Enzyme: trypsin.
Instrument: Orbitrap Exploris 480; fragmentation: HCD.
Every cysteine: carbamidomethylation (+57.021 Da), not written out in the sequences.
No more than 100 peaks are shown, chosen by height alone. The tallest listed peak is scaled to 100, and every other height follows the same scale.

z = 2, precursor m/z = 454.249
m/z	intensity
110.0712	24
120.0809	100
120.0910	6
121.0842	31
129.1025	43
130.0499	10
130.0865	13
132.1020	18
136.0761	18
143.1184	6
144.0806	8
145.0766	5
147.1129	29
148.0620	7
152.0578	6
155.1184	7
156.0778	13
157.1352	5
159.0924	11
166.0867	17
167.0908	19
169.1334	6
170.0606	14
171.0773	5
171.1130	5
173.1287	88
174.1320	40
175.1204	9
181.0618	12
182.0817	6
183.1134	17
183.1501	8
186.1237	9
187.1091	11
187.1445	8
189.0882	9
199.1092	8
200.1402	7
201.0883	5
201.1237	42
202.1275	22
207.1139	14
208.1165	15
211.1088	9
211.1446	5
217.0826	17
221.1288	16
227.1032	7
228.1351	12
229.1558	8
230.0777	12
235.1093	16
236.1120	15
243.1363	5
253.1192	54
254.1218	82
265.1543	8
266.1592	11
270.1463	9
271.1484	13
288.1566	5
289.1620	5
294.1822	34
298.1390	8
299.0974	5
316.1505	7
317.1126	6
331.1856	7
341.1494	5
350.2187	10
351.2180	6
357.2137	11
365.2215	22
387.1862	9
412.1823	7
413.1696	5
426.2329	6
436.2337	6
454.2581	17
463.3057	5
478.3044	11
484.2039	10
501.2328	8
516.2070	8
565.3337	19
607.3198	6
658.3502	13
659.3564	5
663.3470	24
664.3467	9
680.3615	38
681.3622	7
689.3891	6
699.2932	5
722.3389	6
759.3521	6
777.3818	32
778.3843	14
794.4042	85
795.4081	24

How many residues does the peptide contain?
It has 8 residues.

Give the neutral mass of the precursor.
The m/z less the proton mass (1.00728), all multiplied by 2, is 906.483 Da.

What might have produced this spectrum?
INDSLAFK (firm, 99%)

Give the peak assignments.
immonium F: 120.0809
y7: 794.4042
y1-H2O: 129.1025
y6: 680.3615
y2: 294.1822
y7-NH3: 777.3818
y1: 147.1129
y7 iso1: 795.4081
y3: 365.2215
y5: 565.3337
y7-NH3 iso1: 778.3843
y1-NH3: 130.0865
b2: 228.1351
y4: 478.3044
b2-NH3: 211.1088
internal DSLA: 387.1862
internal DSL-H2O: 298.1390
a2: 200.1402
internal DSL: 316.1505
y6 iso1: 681.3622
b4-H2O: 412.1823
internal NDS: 317.1126
b4-NH3: 413.1696
internal NDS-H2O: 299.0974